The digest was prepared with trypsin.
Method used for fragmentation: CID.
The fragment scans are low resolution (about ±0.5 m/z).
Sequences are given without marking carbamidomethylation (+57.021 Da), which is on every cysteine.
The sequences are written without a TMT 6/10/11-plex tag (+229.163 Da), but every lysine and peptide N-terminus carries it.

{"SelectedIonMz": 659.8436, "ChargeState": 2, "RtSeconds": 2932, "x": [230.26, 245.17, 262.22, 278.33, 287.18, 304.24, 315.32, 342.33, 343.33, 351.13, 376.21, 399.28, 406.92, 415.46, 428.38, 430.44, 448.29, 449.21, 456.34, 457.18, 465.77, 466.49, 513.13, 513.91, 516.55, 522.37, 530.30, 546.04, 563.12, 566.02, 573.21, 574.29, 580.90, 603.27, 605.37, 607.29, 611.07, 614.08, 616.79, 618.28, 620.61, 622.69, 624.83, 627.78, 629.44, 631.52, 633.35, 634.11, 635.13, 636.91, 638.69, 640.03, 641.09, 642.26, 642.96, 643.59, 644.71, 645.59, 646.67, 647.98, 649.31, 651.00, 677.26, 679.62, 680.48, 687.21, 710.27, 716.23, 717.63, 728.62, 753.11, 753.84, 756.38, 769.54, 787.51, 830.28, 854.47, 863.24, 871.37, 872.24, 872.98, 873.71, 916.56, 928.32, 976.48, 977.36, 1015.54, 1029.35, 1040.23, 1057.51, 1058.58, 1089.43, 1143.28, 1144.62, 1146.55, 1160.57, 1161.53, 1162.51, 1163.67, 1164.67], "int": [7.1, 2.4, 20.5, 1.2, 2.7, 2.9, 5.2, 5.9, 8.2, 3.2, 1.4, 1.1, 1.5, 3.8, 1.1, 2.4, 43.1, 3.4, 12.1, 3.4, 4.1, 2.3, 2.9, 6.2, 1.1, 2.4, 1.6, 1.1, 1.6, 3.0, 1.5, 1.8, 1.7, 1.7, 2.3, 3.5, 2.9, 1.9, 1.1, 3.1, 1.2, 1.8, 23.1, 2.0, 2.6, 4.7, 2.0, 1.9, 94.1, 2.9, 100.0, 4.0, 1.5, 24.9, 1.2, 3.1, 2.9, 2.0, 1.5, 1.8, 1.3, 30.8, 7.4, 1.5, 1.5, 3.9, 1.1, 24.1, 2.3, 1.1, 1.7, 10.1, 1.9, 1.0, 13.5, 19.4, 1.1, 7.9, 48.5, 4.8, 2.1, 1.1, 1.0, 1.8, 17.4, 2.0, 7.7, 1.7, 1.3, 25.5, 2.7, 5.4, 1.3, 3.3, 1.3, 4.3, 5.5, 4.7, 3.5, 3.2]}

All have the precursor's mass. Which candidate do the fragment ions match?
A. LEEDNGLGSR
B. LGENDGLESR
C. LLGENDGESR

LLGENDGESR, listed as C. b and y ions matched: 9 for A, 7 for B and 15 for C.

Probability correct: 0.99
Labelled peaks: y2-NH3+ at 245.17, y2+ at 262.22, a1+ at 315.32, b1+ at 343.33, y4+ at 448.29, y4+ M+1 at 449.21, b2+ at 456.34, b2+ M+1 at 457.18, b4+ at 642.26, p-H2O++ at 651.00, y6+ at 677.26, y8+ at 863.24, b6+ at 871.37, b6+ M+1 at 872.24, y9+ at 976.48, y9+ M+1 at 977.36, b8+ at 1057.51, b8+ M+1 at 1058.58, b9+ at 1144.62